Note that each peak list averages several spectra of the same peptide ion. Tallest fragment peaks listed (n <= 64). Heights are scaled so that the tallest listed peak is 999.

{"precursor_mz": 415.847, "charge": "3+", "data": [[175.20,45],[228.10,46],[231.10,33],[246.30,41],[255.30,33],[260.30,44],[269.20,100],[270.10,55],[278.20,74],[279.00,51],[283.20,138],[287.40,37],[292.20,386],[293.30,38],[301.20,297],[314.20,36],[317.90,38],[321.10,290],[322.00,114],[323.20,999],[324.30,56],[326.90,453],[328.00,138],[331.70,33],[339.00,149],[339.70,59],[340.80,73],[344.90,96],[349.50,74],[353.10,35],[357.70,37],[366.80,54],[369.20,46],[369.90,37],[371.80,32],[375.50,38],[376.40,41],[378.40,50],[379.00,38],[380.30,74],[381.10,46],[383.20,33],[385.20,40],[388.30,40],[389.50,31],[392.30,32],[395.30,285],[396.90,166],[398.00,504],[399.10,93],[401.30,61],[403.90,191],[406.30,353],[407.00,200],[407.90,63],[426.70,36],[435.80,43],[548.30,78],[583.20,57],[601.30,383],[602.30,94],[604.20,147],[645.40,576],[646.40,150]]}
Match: GAHM[Oxidation]TSPGDNSR - high
Theoretical neutral mass: 1244.5204 Da; Explained intensity: 42%; Source protein: 3-hydroxy-3-methylglutaryl-coenzyme A reductase (hmg1, Q10283); Protein positions: 977-988; Protein's organism: Schizosaccharomyces pombe; Order taken from the database: A2-S6, G8-S11
Peak identities: {"y1 +R": 175.20, "y5": 548.30, "y6 +P": 645.40, "y6 2+": 323.20, "y11 3+": 396.90, "b6": 601.30, "b6 2+": 301.20, "b4-H2O": 395.30, "b6-H2O 2+": 292.20, "b6 M+1": 602.30, "y6 M+1": 646.40}

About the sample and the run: The material is from Schizosaccharomyces pombe. Precursor fragmentation: CID. MS2 resolution: low (0.5 m/z tolerance).